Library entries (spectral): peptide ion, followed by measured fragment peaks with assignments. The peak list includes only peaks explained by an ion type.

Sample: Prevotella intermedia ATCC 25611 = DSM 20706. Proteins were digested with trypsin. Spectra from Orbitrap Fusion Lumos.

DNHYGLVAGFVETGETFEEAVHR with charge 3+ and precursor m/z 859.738
110.071	38	imm. H
120.080	100	imm. F
136.075	72	imm. Y
171.112	11	GL internal
175.119	47	y1
187.071	10	GE internal
201.123	14	VE-28 internal
221.128	16	TF-28 internal
229.118	15	VE internal
249.123	11	TF internal
312.178	20	y2
349.126	11	b3-18
367.136	27	b3
411.246	10	y3
482.283	28	y4
530.197	14	b4
587.221	15	b5
611.326	22	y5
672.307	13	a6
700.304	33	b6
740.369	32	y6
799.372	24	b7
870.410	30	b8
887.440	36	y7
927.432	52	b9
987.474	10	y18-17^2
988.486	47	y8
1046.508	20	a10
1074.500	44	b10
1075.504	51	b10 isotope
1117.534	24	y9
1173.569	15	b11
1174.551	63	y10
1275.593	45	y11
1302.612	13	b12
1404.638	29	y12
1405.641	31	y12 isotope
Match confidence: 99%

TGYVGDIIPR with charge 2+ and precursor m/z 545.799
86.097	27	imm. L/I
136.077	100	imm. Y
159.078	11	b2
175.120	7	y1
193.099	6	GY-28 internal
199.182	4	II-28 internal
221.094	6	GY internal
227.176	4	II internal
255.148	8	y2-17
272.174	18	y2
286.141	3	GDI internal
304.132	5	b3-18
322.143	32	b3
385.259	4	y3
498.345	38	y4
613.373	12	y5
670.395	86	y6
769.464	48	y7
932.528	8	y8
989.549	6	y9
Match confidence: 99%

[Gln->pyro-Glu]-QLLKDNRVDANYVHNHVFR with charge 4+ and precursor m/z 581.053
110.071	100	imm. H
136.076	56	imm. Y
175.119	31	y1
197.128	18	a2
252.110	13	HN internal
279.661	14	y4^2
322.187	17	y2
336.683	18	y5^2
405.213	45	y6^2
421.257	29	y3
533.289	19	b9^2
558.316	48	y4
560.293	23	b10-17^2
576.799	39	p-17^4
577.049	58	p-17^4 isotope
619.305	60	y15^3
625.830	35	b11^2
662.003	44	y16^3
672.359	72	y5
707.362	22	b12^2
707.862	23	b12^2 isotope
737.397	17	y18^3
809.417	54	y6
Match confidence: 99%

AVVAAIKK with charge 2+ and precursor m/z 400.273
72.080	32	imm. V
84.080	10	imm. K-17
86.096	7	imm. L/I
129.102	48	y1-18
143.118	100	a2
147.112	8	y1
171.113	50	b2
242.150	26	VAA internal
242.186	6	a3
257.197	7	y2-18
275.208	18	y2
315.220	11	y6^2
355.234	8	VAAI internal
388.293	8	y3
459.328	12	y4
530.366	31	y5
629.435	47	y6
Match confidence: 99%

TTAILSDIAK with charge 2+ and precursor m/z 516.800
84.080	16	imm. K-17
86.096	59	imm. L/I
129.102	32	y1-18
130.086	65	y1-17
147.113	16	y1
175.107	60	a2
185.092	49	b2-18
203.102	37	b2
218.149	15	y2
256.129	48	b3-18
274.140	19	b3
316.149	14	LSD internal
331.234	21	y3
387.224	9	b4
429.236	11	y4-17
446.263	13	y4
533.294	39	y5
646.377	83	y6
759.462	50	y7
830.498	100	y8
931.543	13	y9
Match confidence: 99%